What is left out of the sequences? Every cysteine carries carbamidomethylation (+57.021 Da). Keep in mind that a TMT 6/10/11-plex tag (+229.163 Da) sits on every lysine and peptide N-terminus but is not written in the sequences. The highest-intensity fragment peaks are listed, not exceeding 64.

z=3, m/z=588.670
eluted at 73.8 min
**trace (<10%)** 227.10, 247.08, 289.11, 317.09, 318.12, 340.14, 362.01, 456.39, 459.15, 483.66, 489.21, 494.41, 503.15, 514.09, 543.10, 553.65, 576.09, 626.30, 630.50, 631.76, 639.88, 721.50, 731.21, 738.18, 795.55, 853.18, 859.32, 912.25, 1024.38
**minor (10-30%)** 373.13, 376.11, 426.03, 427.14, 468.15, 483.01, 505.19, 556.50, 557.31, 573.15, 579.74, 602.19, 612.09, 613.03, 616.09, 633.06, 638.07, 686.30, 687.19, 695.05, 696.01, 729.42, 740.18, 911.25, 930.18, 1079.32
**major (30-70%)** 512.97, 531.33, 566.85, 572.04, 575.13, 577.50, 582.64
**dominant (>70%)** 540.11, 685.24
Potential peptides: {"TQLLPELQVSHNR": "confident"}
Monoisotopic mass: 1762.9893 Da | Matched intensity: 51% | Cleavages seen: 10 of 12 | From protein: Importin-11 (Ipo11, Q8K2V6) | Protein positions: 476-488 | Organism: Mus musculus | Measured neutral mass: 1762.988 Da
Fragment assignments:
426.03 y3
427.14 y7++
456.39 b6++
459.15 b2
512.97 y4
514.09 y4 isotope
540.11 y9++
572.04 b3
573.15 b3 isotope
582.64 p-H2O+++
612.09 y5
613.03 y5 isotope
626.30 b9++
685.24 b4
686.30 b4 isotope
729.42 b11-H2O++
738.18 b11++
740.18 y6
795.55 b12++
853.18 y7
911.25 b6
912.25 b6 isotope
1024.38 b7
1079.32 y9

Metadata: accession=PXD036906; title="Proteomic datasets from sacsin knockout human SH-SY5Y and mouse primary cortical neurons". The sample was obtained from Mus musculus. The protease used was trypsin. The method of fragmentation was CID. Fragments were measured at unit resolution, so match them within 0.5 m/z.